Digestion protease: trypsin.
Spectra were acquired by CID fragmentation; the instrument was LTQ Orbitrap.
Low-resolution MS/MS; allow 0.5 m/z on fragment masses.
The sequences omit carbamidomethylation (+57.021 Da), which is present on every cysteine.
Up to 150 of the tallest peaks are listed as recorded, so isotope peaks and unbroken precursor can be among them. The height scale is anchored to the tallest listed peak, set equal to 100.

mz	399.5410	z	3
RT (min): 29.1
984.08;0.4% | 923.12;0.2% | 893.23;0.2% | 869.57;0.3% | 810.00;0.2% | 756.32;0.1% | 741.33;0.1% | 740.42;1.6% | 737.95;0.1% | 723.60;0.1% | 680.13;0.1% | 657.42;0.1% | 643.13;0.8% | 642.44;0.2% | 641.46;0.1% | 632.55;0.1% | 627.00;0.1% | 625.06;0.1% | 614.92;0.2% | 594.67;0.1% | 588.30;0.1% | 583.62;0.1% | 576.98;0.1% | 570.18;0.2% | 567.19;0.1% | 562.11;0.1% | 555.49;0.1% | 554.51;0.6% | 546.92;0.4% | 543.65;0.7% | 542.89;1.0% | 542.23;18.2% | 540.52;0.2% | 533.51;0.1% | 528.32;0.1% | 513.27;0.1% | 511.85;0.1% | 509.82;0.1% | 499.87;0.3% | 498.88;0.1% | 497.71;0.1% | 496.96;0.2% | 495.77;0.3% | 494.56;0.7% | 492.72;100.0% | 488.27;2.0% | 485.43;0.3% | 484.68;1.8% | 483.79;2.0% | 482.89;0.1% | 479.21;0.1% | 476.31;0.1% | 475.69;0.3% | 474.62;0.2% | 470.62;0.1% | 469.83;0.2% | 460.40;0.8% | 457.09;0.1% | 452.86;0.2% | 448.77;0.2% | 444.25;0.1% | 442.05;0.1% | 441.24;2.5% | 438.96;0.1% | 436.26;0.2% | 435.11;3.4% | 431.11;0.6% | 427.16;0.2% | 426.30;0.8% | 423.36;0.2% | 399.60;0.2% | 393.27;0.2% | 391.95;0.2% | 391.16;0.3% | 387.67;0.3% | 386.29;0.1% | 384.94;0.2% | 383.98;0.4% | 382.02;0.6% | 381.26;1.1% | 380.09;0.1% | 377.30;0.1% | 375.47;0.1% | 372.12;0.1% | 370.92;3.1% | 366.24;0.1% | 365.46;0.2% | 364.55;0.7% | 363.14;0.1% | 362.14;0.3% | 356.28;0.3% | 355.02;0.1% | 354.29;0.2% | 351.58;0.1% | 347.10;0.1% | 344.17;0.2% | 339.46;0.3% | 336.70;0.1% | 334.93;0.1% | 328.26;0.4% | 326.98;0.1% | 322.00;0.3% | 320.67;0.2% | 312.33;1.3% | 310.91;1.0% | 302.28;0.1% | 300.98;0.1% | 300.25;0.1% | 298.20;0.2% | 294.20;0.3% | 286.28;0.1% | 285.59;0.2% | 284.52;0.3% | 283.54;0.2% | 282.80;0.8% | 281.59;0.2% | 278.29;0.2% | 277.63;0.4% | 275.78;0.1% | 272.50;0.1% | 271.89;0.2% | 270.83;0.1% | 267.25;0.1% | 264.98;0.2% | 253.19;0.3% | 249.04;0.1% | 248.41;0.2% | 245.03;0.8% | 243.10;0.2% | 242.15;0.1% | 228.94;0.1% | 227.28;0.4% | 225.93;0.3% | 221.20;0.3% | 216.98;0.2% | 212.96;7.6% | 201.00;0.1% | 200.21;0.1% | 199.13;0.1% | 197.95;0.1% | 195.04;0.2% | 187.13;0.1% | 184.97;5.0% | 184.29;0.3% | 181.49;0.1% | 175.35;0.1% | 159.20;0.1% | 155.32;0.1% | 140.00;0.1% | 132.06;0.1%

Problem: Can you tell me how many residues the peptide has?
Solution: Number of residues: 9.

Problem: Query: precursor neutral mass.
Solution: (m/z − 1.00728) × 3 = 1195.601 Da.

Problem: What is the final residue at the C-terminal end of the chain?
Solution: Arginine (R).

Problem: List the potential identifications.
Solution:
* LVDEWLEHR	99%

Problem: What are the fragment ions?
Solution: 212.96: b2 | 370.92: y5++ | 435.11: y6++ | 441.24: y3 | 442.05: y3 13C | 483.79: y7-H2O++ | 492.72: y7++ | 542.23: y8++

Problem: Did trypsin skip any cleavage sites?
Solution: No missed cleavages.

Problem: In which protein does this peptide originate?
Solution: glycine--tRNA ligase (Amuc_1774, B2UMN6), residues 289 to 297.